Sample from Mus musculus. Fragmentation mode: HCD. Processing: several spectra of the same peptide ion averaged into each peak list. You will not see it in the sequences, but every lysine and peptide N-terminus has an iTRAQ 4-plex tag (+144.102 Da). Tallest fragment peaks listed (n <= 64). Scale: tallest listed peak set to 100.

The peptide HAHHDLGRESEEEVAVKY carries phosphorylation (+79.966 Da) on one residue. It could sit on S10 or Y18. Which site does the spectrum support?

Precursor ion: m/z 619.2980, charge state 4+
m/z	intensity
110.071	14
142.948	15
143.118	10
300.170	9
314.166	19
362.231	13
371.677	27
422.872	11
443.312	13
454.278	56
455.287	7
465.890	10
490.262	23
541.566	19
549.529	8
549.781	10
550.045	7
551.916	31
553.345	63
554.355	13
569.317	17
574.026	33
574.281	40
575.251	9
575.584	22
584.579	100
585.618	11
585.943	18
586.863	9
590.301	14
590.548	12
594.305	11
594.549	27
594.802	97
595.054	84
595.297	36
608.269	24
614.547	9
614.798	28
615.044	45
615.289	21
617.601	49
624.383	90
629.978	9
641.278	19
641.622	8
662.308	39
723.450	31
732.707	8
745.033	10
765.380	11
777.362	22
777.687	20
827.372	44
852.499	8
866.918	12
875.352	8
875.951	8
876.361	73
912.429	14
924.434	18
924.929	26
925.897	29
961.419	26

The modification sits at S10, so the peptide is HAHHDLGRES(ph)EEEVAVKY. S10 accounts for b13^3+ at 584.579, y4 at 624.383 and b13^2+ at 876.361, which Y18 cannot do.

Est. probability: 0.99
Peak identities:
immonium H: 110.07
b4^2+: 314.17
y5^2+: 362.23
b5^2+: 371.68
int AVK: 443.31
y2: 454.28
y2 isotope: 455.29
b3: 490.26
b12^3+: 541.57
y3: 553.35
y3 isotope: 554.36
b13^3+: 584.58
b9-18^2+: 590.30
p-98^4+: 594.80
p-98^4+ isotope: 595.05
p-98^4+ 2nd isotope: 595.30
p-18^4+: 614.80
p-17^4+: 615.04
p-17^4+ isotope: 615.29
b14^3+: 617.60
y4: 624.38
b15^3+: 641.28
b15^3+ isotope: 641.62
y15^3+: 662.31
y5: 723.45
b13-98^2+: 827.37
y6: 852.50
y13^2+: 866.92
b13^2+: 876.36
y14^2+: 924.43
y14^2+ isotope: 924.93
b14^2+: 925.90
b15^2+: 961.42